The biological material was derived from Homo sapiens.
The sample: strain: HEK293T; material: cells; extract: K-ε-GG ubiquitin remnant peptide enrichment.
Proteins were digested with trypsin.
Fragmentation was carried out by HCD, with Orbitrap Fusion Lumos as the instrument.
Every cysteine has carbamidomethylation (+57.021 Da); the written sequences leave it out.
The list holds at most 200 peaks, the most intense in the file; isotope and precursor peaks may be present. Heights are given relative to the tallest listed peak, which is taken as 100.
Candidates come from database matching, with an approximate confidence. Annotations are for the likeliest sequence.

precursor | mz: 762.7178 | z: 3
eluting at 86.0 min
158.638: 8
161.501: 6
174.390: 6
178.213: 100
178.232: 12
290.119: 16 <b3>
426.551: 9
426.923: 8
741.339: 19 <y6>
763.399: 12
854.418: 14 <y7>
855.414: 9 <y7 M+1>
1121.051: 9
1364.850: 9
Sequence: MGTLFGELNK[GG]NLINM[Oxidation]GFTR - 60%; alternatively other - 40%